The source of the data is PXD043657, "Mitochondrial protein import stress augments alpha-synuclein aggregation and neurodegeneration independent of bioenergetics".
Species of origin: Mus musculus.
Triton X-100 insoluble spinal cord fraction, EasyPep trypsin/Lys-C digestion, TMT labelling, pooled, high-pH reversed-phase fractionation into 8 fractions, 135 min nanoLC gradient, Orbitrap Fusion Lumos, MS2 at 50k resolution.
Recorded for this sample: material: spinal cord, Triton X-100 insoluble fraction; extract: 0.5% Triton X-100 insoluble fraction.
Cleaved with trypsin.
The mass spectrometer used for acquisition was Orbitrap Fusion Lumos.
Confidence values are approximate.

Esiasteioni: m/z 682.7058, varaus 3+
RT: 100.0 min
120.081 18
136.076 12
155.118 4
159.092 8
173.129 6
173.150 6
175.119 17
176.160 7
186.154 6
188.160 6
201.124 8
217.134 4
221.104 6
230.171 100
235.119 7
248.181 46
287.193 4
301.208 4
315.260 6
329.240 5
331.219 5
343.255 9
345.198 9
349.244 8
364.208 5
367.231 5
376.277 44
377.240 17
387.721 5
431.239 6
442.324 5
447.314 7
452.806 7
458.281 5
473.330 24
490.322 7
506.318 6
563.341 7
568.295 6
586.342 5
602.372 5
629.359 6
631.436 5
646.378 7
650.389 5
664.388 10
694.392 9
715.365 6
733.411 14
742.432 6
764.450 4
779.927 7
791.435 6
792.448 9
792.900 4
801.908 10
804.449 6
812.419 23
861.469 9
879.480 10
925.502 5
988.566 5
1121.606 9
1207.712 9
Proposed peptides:
* (tmt)-LYGTQSLELPFQGAHR	0.99
Modified residues: a TMT 6/10/11-plex tag on the N-terminus; Elemental formula: C90[13C]4H145N24[15N]O26; Calculated mass: 2045.0897 Da; Mass error: +2.9 ppm; Intensity explained: 41%; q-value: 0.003; Source protein: Myelin-associated glycoprotein (Mag, P20917); Position in protein: 493-508; Species: Mus musculus; Peptide ends: one end was not made by the enzyme; Residues the ladder does not order: L7-E8, Q12-H15
Annotated peaks:
175.119 → y1
568.295 → y5
715.365 → y6
812.419 → y7
925.502 → y8
343.255 → b1
506.318 → b2
563.341 → b3
664.388 → b4
792.448 → b5
879.480 → b6
1121.606 → b8
646.378 → b4-H2O
861.469 → b6-H2O
315.260 → a1
764.450 → a5
120.081 → Imm-F
136.076 → Imm-Y
230.171 → whole tag